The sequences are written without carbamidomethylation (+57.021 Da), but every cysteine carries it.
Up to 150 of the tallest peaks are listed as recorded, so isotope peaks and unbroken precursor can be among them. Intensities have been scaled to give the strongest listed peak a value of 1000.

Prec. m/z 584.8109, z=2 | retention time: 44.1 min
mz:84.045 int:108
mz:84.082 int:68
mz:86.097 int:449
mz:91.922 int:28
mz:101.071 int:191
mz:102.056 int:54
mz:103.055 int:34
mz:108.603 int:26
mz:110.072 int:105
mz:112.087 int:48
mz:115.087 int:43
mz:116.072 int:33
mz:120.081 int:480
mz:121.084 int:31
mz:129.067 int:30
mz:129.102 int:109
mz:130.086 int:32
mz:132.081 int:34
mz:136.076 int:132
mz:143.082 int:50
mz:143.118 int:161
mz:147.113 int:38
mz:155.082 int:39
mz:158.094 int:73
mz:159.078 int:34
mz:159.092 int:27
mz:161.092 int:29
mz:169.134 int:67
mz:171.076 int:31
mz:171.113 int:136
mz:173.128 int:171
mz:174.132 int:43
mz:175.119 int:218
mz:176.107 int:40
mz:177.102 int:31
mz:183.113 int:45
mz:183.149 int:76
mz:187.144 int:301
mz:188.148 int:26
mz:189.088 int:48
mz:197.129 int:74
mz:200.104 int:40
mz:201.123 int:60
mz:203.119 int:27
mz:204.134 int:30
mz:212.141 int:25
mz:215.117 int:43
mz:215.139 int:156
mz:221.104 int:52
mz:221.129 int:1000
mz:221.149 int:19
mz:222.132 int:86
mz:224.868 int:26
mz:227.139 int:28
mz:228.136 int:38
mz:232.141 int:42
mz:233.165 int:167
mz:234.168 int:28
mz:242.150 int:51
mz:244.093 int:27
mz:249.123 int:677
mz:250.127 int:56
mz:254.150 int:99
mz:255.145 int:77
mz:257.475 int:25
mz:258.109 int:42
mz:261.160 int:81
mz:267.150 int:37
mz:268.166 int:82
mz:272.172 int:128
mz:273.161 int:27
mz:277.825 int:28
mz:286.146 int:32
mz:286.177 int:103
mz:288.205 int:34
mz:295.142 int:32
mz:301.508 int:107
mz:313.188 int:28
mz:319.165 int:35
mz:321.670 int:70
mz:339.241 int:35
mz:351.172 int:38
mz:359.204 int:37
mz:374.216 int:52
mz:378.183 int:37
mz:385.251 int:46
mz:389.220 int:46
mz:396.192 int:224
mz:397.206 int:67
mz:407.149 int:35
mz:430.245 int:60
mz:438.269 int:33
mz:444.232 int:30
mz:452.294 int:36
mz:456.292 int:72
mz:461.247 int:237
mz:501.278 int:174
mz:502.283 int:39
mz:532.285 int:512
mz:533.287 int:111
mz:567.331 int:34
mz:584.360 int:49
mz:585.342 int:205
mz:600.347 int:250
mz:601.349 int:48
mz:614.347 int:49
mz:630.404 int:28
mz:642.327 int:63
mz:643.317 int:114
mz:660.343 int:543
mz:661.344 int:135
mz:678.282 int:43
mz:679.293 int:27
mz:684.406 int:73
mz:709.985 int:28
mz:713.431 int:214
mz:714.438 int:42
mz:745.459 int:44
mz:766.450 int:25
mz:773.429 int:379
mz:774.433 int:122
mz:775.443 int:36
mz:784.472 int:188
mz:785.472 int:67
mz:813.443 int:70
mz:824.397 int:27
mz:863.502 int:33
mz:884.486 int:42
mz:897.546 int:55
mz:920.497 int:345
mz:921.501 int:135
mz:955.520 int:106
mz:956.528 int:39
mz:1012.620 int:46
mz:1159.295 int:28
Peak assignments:
84.045 → immonium Q-17
86.097 → immonium L/I
101.071 → immonium Q
112.087 → immonium R-17
115.087 → AA-28 internal
120.081 → immonium F
121.084 → immonium F M+1
129.067 → AG internal
143.082 → AA internal
158.094 → y1-17
159.078 → AS internal
175.119 → y1
200.104 → QA internal
215.117 → y2-17
221.129 → a2
222.132 → a2 M+1
232.141 → y2
233.165 → FL-28 internal
234.168 → FL-28 internal M+1
242.150 → LQ internal
249.123 → b2
250.127 → b2 M+1
261.160 → FL internal
267.150 → FF-28 internal
295.142 → FF internal
313.188 → LQA internal
321.670 → y7-18^2
374.216 → y4
378.183 → b3-18
389.220 → FLQ internal
396.192 → b3
461.247 → y5
532.285 → y6
533.287 → y6 M+1
642.327 → y7-18
643.317 → y7-17
660.343 → y7
661.344 → y7 M+1
773.429 → y8
774.433 → y8 M+1
920.497 → y9
921.501 → y9 M+1
Ranking: {"TFFLQASAAGR": "99%"}
Share of listed intensity explained: 55%
Bond coverage: 8 of 10
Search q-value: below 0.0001
Protein match: DUF3090 domain-containing protein (OGH68_07000, A0ABY6I2N4)
Protein positions: 26-36
Species: Streptomyces peucetius
Neutral mass: 1167.607 Da
Order not shown by the fragments: T1-F2

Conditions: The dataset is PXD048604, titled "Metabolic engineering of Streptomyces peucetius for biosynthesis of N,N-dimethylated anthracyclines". Taxon: Streptomyces peucetius subsp. caesius. Cleavage enzyme: trypsin. Fragmentation was carried out by HCD, with Q Exactive HF as the instrument.